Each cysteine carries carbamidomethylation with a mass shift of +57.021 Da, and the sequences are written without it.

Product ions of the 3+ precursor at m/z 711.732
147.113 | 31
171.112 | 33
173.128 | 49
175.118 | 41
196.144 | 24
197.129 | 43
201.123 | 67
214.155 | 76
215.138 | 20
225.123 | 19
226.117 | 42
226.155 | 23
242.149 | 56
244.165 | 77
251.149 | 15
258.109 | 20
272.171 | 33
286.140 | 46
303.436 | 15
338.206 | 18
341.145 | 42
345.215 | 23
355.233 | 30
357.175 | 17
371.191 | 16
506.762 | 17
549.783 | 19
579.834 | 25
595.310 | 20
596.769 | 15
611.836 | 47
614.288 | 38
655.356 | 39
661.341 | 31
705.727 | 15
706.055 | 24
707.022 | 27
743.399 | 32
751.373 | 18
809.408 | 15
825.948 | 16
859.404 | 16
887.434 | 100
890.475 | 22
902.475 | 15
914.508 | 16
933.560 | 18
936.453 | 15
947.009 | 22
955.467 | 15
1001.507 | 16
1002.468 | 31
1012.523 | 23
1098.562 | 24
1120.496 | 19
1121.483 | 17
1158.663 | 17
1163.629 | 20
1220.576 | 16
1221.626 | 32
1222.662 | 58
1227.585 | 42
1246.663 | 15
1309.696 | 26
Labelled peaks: 147.113 (y1); 214.155 (a2); 225.123 (b2-NH3); 226.155 (y2-H2O); 242.149 (b2); 244.165 (y2); 338.206 (b3-NH3); 345.215 (y3); 355.233 (b3); 357.175 (int. QEV); 371.191 (int. IQE); 506.762 (y9(2+)); 579.834 (y11-CH4SO(2+)); 595.310 (b5-NH3); 611.836 (y11(2+)); 655.356 (y12(2+)); 705.727 (prec-H2O(3+)); 706.055 (prec-NH3(3+)); 825.948 (y15(2+)); 1012.523 (y9); 1158.663 (y11-CH4SO); 1222.662 (y11); 1309.696 (y12)
Proposed sequence: QLIQEVLSPLGHNLM[+15.9949]VTPK, confident
Calculated mass: 2132.1664 Da; Explained intensity: 38%; Backbone bonds with an ion: 9 of 18; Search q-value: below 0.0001; Source protein: Germination protease (gpr, A0ABM5LZ34); Position in protein: 314-332; Measured neutral mass: 2132.174 Da; Residues whose order the peaks leave open: Q1-L2, E5-L7, P9-L10, G11-V16

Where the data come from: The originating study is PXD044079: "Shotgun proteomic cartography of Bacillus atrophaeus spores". The specimen is from Bacillus atrophaeus ATCC 9372. Digestion was done with trypsin. Recorded on Q Exactive HF.